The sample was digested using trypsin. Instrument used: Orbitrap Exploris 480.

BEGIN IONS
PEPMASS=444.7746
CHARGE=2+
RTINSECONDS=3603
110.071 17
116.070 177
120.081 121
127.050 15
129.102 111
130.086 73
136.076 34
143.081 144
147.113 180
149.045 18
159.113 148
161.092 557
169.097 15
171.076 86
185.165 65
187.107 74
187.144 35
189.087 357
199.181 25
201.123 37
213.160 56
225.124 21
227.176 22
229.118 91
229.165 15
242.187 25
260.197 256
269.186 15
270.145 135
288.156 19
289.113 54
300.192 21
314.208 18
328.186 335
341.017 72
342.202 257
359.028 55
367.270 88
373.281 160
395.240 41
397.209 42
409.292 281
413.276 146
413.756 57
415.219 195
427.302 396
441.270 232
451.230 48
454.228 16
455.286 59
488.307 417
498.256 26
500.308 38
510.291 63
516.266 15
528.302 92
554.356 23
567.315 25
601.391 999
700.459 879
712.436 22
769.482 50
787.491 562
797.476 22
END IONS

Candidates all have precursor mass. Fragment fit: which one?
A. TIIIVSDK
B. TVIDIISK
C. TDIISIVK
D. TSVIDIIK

TSVIDIIK, option D. Matched b and y ions per candidate: 2 for A, 4 for B, 2 for C and 10 for D.

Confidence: 0.99
Annotation: {"129.102": "y1-18", "130.086": "y1-17", "147.113": "y1", "159.113": "int. SV-28", "161.092": "a2", "169.097": "int. SV-18", "171.076": "b2-18", "185.165": "int. VI-28", "187.107": "int. SV", "189.087": "b2", "199.181": "int. II-28", "201.123": "int. ID-28", "213.160": "int. VI", "227.176": "int. II", "229.118": "int. ID", "242.187": "y2-18", "260.197": "y2", "270.145": "b3-18", "288.156": "b3", "300.192": "int. SVI", "328.186": "int. VID", "342.202": "int. IDI", "373.281": "y3", "415.219": "int. SVID", "441.270": "int. VIDI", "455.286": "int. IDII", "488.307": "y4", "498.256": "b5-18", "516.266": "b5", "601.391": "y5", "700.459": "y6", "769.482": "y7-18", "787.491": "y7"}